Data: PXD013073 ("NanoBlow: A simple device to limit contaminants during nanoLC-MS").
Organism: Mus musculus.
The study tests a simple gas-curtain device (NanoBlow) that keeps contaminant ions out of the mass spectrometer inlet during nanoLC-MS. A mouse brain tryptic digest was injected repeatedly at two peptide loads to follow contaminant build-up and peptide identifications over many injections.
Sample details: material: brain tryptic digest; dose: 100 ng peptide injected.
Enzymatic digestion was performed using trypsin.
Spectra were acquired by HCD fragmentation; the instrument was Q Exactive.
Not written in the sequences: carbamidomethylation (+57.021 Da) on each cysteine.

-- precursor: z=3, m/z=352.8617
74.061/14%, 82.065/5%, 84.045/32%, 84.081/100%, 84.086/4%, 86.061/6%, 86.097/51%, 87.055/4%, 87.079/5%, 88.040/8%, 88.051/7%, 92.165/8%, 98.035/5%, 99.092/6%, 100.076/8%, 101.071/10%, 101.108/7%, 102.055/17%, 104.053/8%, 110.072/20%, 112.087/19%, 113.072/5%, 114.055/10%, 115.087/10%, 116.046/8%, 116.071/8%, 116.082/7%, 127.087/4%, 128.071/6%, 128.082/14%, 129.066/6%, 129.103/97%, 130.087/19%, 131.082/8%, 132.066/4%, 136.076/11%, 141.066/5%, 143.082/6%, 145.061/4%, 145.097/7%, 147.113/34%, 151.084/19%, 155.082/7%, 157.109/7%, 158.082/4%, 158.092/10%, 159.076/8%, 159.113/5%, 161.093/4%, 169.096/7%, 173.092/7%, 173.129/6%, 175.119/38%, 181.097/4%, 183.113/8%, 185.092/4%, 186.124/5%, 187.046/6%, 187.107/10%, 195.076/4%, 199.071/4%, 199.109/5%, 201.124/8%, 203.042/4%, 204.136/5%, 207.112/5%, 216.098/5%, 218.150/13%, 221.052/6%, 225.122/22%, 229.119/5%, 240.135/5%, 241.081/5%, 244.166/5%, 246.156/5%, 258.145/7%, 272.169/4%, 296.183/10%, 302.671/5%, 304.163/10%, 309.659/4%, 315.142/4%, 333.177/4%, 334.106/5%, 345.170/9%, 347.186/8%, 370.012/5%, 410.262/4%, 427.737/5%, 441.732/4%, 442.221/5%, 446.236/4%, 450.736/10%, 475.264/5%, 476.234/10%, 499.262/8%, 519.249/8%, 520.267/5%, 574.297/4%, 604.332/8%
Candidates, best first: {"RRPQSQER": "90%"}
Formula: C41H73N19O14; Backbone bonds with an ion: 6 of 7; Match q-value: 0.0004; Source protein: Microtubule-associated protein 6 (Map6, Q7TSJ2); Residues: 194-201; Measured neutral mass: 1055.563 Da
Fragment ions: 175.119 [y1] | 304.163 [y2] | 519.249 [y4] | 450.736 [y7^2] | 157.109 [b2^2] | 410.262 [b3] | 441.732 [b7^2] | 158.092 [y1-NH3] | 442.221 [y7-NH3^2] | 296.183 [b2-NH3] | 347.186 [parent-NH3^3] | 84.045 [immonium E-H2O] | 101.071 [immonium Q] | 102.055 [immonium E] | 112.087 [immonium R-NH3]